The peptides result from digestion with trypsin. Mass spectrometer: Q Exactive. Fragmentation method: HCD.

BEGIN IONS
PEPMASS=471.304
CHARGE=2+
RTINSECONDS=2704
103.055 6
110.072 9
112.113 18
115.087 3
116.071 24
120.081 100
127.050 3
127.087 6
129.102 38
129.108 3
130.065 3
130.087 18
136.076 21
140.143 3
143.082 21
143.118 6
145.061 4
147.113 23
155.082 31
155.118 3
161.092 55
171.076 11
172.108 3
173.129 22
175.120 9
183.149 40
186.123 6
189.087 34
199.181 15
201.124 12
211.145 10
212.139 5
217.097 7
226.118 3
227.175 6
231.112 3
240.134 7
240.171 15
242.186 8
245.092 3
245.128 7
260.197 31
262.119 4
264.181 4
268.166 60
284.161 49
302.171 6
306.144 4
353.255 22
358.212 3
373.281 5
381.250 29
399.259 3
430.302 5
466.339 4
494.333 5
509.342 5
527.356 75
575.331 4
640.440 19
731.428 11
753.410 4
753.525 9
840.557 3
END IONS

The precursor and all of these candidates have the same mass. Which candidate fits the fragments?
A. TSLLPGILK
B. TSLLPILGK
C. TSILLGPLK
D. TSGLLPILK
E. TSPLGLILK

Chosen: A (TSLLPGILK).

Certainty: 99%
Interpreted peaks: 147.113 y_1 | 260.197 y_2 | 373.281 y_3 | 430.302 y_4 | 527.356 y_5 | 264.181 y_5(2+) | 640.440 y_6 | 753.525 y_7 | 840.557 y_8 | 189.087 b_2 | 302.171 b_3 | 129.102 y_1-H2O | 130.087 y_1-NH3 | 242.186 y_2-H2O | 171.076 b_2-H2O | 284.161 b_3-H2O | 161.092 a_2 | 268.166 int. LPG | 381.250 int. LLPG